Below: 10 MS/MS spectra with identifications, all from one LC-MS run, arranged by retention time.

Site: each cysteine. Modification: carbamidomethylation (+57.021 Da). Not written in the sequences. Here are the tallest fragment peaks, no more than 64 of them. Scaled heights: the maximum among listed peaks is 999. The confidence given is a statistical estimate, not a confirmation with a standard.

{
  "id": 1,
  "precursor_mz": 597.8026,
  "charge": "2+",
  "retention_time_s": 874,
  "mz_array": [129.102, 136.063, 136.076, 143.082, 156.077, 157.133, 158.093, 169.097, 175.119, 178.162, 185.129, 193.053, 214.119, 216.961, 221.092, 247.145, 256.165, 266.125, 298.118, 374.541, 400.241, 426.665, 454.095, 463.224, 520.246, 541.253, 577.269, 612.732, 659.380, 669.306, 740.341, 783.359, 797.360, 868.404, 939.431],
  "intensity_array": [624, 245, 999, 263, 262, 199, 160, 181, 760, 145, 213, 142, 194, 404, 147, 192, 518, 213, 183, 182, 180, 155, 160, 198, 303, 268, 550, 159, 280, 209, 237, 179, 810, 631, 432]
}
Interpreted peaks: 143.08: b2; 158.09: y1-NH3; 175.12: y1; 256.17: b3; 541.25: y5; 669.31: y6; 740.34: y7; 797.36: y8; 868.40: y9; 939.43: y10
Ranking:
* AAIAAGAQGHGDR (99%)

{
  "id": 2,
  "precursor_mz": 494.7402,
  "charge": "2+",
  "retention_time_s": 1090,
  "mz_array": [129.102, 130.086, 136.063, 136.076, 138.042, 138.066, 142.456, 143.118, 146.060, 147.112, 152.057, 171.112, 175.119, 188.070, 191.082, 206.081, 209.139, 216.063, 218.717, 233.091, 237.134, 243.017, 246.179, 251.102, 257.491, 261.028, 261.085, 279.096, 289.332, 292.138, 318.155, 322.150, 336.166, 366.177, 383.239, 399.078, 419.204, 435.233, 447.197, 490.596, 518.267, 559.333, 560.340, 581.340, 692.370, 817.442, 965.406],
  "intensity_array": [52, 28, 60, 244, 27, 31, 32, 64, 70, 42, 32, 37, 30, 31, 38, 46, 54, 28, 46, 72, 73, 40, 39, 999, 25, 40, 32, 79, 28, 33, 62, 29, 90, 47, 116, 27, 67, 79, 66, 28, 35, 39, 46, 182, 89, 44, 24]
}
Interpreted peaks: 129.10: y1-H2O; 130.09: y1-NH3; 136.08: immonium Y; 147.11: y1; 209.14: int(HV-CO); 237.13: int(HV); 246.18: y2; 251.10: a2; 261.09: b2-H2O; 279.10: b2; 318.16: int(PTH-H2O); 336.17: int(PTH); 383.24: y3; 435.23: int(PTHV); 581.34: y5; 692.37: y6-H2O
Ranking:
* DYEPTHVK (95%)

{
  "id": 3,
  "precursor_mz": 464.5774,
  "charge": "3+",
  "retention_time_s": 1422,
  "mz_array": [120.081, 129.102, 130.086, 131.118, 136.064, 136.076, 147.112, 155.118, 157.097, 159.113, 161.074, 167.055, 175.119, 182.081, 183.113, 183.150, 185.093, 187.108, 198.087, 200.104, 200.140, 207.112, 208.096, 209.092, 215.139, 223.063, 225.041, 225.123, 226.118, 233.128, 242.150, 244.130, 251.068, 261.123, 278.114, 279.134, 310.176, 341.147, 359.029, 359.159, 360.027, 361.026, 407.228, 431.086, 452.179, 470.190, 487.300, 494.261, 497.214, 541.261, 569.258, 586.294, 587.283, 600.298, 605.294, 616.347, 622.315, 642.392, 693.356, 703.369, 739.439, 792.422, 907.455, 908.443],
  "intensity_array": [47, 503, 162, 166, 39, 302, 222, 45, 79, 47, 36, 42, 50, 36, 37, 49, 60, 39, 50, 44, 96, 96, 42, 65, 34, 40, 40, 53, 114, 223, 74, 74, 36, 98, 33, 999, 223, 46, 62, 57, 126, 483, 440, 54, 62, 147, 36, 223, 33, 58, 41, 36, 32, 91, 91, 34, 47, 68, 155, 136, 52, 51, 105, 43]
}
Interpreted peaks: 129.10: y1-H2O; 130.09: y1-NH3; 136.08: immonium Y; 147.11: y1; 225.12: b2-NH3; 242.15: b2; 310.18: y2; 359.16: int(DKD); 407.23: y3; 494.26: y4; 600.30: b5; 605.29: y5-NH3; 622.32: y5; 693.36: y6; 792.42: y7; 907.46: y8
Ranking:
* LQDKDVAQSPYK (99%)

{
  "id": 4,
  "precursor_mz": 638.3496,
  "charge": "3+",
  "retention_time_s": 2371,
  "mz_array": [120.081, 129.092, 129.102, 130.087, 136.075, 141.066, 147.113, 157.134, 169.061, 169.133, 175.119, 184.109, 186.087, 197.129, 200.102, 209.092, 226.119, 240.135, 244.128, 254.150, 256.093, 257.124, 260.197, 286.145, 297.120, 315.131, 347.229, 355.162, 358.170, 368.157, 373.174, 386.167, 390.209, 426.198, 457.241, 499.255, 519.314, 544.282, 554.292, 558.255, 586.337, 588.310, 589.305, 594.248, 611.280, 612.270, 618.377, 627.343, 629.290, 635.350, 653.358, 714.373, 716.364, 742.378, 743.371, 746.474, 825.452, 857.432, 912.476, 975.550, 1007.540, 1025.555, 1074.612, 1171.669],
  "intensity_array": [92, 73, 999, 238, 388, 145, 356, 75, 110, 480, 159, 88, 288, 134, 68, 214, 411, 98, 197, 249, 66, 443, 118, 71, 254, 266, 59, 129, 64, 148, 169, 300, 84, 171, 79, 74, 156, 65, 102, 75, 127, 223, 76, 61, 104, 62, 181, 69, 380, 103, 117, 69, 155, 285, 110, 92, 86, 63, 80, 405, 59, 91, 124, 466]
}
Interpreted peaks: 129.10: y1-H2O; 130.09: y1-NH3; 147.11: y1; 226.12: b2-H2O; 244.13: b2; 254.15: int(PVG); 257.12: int(GQA); 260.20: y2; 297.12: int(EGQ-H2O); 315.13: int(EGQ); 347.23: y3; 355.16: b3-H2O; 358.17: int(GGDK); 373.17: b3; 386.17: int(EGQA); 426.20: int(PVGGD); 519.31: y5; 554.29: int(PVGGDK); 558.26: b5; 586.34: y12++; 611.28: b6-H2O; 612.27: b6-NH3; 618.38: y6; 629.29: b6; 742.38: b7; 746.47: y7; 975.55: y10; 1074.61: y11; 1171.67: y12
Ranking:
* DKEGQAIPVGGDKVTASIK (99%)

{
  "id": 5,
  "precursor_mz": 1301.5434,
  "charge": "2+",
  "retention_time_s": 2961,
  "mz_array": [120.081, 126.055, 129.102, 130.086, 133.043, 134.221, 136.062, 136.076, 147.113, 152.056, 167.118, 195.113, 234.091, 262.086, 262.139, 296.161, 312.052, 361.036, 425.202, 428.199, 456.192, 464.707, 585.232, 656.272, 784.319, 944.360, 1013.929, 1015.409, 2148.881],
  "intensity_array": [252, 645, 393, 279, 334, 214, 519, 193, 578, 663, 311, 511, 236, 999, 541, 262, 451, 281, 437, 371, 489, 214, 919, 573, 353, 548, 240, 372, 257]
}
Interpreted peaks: 120.08: immonium F; 129.10: y1-H2O; 130.09: y1-NH3; 133.04: immonium C(cam); 136.08: immonium Y; 147.11: y1; 167.12: int(PP-CO); 195.11: int(PP); 234.09: a2; 262.09: b2; 262.14: y2; 296.16: int(PPT); 425.20: y3; 428.20: a4; 456.19: b4; 585.23: y4; 656.27: y5; 784.32: y7; 944.36: y8; 1015.41: y9
Ranking:
* TCPPPPTCLNSNTFACGAACYDK (90%)

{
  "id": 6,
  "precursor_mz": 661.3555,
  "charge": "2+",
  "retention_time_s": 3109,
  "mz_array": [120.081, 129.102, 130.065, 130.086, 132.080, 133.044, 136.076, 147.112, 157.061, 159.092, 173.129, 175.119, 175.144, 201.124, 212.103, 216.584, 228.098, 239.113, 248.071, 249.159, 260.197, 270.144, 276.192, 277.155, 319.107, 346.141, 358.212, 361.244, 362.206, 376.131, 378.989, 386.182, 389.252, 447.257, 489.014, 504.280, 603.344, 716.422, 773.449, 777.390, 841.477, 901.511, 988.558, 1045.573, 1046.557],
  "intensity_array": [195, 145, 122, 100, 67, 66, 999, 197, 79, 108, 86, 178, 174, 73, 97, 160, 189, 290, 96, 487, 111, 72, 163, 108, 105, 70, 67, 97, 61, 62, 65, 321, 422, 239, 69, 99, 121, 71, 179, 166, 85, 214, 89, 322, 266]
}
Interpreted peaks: 136.08: immonium Y; 175.12: y1; 249.16: a2; 277.16: b2; 389.25: y3; 504.28: y4; 603.34: y5; 716.42: y6; 773.45: y7; 901.51: y9; 988.56: y10; 1045.57: y11; 1046.56: b11
Ranking:
* LYGSGAGLVDLTR (90%)

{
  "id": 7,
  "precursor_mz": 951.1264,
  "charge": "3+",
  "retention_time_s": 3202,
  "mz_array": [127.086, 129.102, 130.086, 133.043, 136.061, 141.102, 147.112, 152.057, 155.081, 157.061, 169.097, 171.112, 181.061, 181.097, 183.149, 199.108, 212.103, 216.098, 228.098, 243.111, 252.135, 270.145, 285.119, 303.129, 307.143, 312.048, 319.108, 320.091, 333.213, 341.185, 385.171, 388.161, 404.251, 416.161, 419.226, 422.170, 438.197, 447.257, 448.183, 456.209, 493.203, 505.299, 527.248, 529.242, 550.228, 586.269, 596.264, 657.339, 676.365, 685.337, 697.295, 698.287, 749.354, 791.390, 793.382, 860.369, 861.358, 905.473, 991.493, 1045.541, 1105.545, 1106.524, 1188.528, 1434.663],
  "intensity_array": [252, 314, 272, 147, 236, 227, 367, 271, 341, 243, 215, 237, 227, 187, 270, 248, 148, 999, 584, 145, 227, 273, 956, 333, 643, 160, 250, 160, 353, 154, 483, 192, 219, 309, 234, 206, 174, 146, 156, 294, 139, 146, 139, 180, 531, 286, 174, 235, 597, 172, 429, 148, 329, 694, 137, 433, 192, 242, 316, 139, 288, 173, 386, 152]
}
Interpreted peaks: 129.10: y1-H2O; 130.09: y1-NH3; 133.04: immonium C(cam); 147.11: y1; 216.10: b2; 285.12: b3-H2O; 303.13: b3; 319.11: int(TGC); 333.21: y3; 404.25: y4; 416.16: int(PTGC); 448.18: b4-H2O; 505.30: y5; 529.24: int(PTGCL); 586.27: int(PTGCLG); 676.37: y7; 791.39: y8; 991.49: y10; 1105.55: y11; 1434.66: y14
Ranking:
* SQSYPTGCLGVGPLSNQNSIDGNTASVK (90%)

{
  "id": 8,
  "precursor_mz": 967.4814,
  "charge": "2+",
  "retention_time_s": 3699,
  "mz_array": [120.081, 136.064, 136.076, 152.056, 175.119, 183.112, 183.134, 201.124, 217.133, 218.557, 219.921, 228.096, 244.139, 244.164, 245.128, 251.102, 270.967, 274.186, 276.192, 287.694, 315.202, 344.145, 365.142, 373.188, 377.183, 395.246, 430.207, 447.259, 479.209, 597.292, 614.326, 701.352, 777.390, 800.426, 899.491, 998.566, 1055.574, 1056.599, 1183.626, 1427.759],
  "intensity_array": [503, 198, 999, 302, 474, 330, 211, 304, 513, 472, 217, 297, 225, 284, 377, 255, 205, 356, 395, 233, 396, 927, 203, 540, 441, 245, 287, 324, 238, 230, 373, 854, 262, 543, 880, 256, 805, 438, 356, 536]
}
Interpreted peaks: 120.08: immonium F; 136.08: immonium Y; 175.12: y1; 201.12: a2; 217.13: int(PF-CO); 245.13: int(PF); 274.19: y2; 344.15: b3; 373.19: int(PFQ); 430.21: int(PFQG); 597.29: y5-NH3; 614.33: y5; 701.35: y6; 800.43: y7; 899.49: y8; 998.57: y9; 1055.57: y10; 1183.63: y11; 1427.76: y13
Ranking:
* LDDYPFQGVVVSPNEVR (90%)

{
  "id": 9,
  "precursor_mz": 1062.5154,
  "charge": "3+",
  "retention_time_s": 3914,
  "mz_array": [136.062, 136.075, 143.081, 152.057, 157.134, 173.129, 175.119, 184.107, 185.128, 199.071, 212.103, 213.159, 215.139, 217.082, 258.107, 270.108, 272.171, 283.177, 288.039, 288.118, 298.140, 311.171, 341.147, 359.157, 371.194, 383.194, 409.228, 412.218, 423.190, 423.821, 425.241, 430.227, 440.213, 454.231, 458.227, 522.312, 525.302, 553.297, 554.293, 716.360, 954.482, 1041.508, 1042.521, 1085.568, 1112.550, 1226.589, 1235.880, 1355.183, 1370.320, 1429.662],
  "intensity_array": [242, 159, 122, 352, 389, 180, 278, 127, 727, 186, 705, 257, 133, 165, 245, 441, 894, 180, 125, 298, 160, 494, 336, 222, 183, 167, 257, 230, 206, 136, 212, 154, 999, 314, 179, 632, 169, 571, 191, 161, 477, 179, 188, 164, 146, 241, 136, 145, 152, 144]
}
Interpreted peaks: 136.08: immonium Y; 157.13: a2; 175.12: y1; 185.13: b2; 258.11: int(AAD); 270.11: int(ADT-H2O); 272.17: y2; 288.12: int(ADT); 311.17: int(VPN); 359.16: int(AADT); 371.19: b4; 409.23: y3; 412.22: int(TVPN); 440.21: int(PNVE); 454.23: b5-H2O; 522.31: y4; 553.30: b6-H2O; 716.36: int(PNVEIY); 954.48: y8; 1041.51: y9; 1112.55: y10; 1226.59: y11
Ranking:
* LAADTVPNVEIYTAADLSDNASPYGDIHPR (90%)

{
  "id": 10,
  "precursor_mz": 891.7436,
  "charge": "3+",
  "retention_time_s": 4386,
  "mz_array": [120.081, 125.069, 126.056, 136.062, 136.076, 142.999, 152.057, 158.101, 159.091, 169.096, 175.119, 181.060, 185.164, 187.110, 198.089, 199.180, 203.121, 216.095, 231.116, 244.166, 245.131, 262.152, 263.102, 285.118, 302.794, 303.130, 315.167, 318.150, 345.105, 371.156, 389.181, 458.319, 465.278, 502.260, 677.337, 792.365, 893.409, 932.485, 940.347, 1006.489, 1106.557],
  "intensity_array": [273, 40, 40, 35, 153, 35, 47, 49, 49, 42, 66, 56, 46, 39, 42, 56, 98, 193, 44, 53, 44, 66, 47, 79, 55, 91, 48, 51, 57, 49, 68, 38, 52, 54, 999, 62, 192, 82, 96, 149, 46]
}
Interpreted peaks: 120.08: immonium F; 136.08: immonium Y; 175.12: y1; 198.09: b2-H2O; 216.10: b2; 263.10: int(FD); 285.12: b3-H2O; 303.13: b3; 315.17: int(SLN); 371.16: int(PDGT); 389.18: int(PYQ); 677.34: y5; 792.37: y6; 893.41: y7; 1006.49: y8
Ranking:
* SQSLNPDGTCFFDVVITDPYQNR (90%)

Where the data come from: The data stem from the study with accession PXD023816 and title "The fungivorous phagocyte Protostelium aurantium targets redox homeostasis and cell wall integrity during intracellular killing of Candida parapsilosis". The study's record names Lodderomyces parapsilosis and Planoprotostelium fungivorum. The study examines how the fungivorous amoeba Protostelium aurantium kills the pathogenic yeast Candida parapsilosis. Intracellular vesicles (cytoplasmic granules) of amoebae fed on C. parapsilosis were isolated, acid-extracted and analysed by proteomics to identify fungolytic vesicular proteins. Sample details: material: amoeba trophozoite cytoplasmic granules; medium: 2 mM phosphate buffer with Candida parapsilosis as food; extract: 2% acetic acid extract of membrane pellet, 10 kDa concentrated. Cleavage enzyme: trypsin. Spectra were acquired on Q Exactive HF.